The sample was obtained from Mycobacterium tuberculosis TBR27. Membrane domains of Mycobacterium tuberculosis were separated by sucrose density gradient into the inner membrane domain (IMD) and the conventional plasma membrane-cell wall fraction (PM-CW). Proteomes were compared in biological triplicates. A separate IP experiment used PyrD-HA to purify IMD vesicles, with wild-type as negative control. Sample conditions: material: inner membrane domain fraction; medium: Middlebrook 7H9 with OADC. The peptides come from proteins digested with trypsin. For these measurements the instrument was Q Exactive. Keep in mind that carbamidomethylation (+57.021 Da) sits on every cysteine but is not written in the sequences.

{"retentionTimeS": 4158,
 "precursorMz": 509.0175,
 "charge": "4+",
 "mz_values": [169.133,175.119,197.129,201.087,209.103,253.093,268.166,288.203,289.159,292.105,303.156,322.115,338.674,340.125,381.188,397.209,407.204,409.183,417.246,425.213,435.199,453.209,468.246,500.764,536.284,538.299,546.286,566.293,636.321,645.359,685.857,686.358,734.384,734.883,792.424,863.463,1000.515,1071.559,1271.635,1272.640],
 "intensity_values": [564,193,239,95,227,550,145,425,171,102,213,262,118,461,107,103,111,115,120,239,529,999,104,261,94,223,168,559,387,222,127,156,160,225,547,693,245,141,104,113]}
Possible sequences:
  HDSLIPVAEAHAFVEELR, 0.99
Molecular formula: C91H141N25O28
Cleavages seen: 15 of 17
From protein: Esterase (lipO, A0A655I1V3)
Residues: 354-371
Species: Mycobacterium tuberculosis
Observed mass: 2032.041 Da
Order not shown by the fragments: H1-D2, A8-E9
Peak identities:
169.133 → internal-PV-CO
175.119 → y1
197.129 → internal-PV
201.087 → internal-AE
209.103 → internal-AH
253.093 → b2
268.166 → internal-PVA
288.203 → y2
322.115 → b3-H2O
340.125 → b3
397.209 → internal-PVAE
409.183 → internal-AEAH
417.246 → y3
425.213 → a4
435.199 → b4-H2O
453.209 → b4
468.246 → internal-PVAEA
500.764 → y8 2+
536.284 → y9 2+
538.299 → a5
546.286 → y4
566.293 → b5
636.321 → y11 2+
645.359 → y5
685.857 → y12 2+
686.358 → y12 2+ iso1
734.384 → y13 2+
734.883 → y13 2+ iso1
792.424 → y6
863.463 → y7
1000.515 → y8
1071.559 → y9
1271.635 → y11
1272.640 → y11 iso1